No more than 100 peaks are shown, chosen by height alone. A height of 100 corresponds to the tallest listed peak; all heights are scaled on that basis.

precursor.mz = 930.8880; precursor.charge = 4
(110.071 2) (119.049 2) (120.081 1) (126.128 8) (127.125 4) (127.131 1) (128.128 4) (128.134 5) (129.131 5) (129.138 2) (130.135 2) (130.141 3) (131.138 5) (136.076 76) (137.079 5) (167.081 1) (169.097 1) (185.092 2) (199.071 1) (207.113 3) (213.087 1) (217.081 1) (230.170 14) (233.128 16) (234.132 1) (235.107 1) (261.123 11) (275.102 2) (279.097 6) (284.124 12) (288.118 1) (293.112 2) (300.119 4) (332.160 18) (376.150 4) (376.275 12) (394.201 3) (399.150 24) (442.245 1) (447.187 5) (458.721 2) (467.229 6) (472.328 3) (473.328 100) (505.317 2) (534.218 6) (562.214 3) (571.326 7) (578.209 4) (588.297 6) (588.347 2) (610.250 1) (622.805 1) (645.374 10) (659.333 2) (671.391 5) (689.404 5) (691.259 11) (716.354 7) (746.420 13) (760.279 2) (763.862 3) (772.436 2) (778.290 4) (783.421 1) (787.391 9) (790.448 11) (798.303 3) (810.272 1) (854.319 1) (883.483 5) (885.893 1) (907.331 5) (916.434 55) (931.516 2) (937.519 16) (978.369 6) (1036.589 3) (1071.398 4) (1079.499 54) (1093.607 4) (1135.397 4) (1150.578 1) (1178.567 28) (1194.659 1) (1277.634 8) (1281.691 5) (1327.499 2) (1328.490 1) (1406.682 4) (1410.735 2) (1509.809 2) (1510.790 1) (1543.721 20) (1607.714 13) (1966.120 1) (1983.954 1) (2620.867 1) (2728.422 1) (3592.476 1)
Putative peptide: (ac)-SYPADDYESEAAYDPYAYPSDYDM(ox)HTGDPK(tmt) (strong, 90%)
Chemical formula: C162[13C]4H223N34[15N]O61S
Share of listed intensity explained: 54%
Bonds covered: 11 of 29
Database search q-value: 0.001
Protein: Eukaryotic translation initiation factor 3 subunit L (EIF3L, Q9Y262)
Protein positions: 2-31
Taxon: Homo sapiens
Precursor neutral mass: 3719.523 Da
Order not fixed by the main ion series: S1-Y2, P3-D6, E8-A17, P19-M24
Peak labels: 376.275 is y1 | 473.328 is y2 | 588.347 is y3 | 645.374 is y4 | 746.420 is y5 | 883.483 is y6 | 442.245 is y6++ | 1607.714 is y12 | 885.893 is y13++ | 293.112 is b2 | 691.259 is b6 | 854.319 is b7 | 571.326 is y3-NH3 | 1543.721 is y12-CH4SO | 275.102 is b2-H2O | 284.124 is PAD internal | 288.118 is SEA internal | 300.119 is PSD internal | 332.160 is YPA internal | 376.150 is YDP internal | 399.150 is PADD internal | 447.187 is YPAD internal | 562.214 is PADDY internal | 578.209 is PSDYD internal | 110.071 is imm(H) | 136.076 is imm(Y) | 230.170 is intact tag | 126.128 is reporter | 127.125 is reporter | 127.131 is reporter | 128.128 is reporter | 128.134 is reporter | 129.131 is reporter | 129.138 is reporter | 130.135 is reporter | 130.141 is reporter | 131.138 is reporter | 137.079 is imm(Y) isotope

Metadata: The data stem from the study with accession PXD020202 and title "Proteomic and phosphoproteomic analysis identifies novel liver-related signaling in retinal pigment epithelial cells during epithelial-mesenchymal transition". The sample under study is from Homo sapiens. Sample conditions: strain: hiPSC-derived retinal pigment epithelium (from IMR-90 fibroblast iPSCs); material: cells. The proteins were cleaved with trypsin. The mass spectrometer was Q Exactive. Fragments with a clear isotope pattern were recalculated as singly charged ions.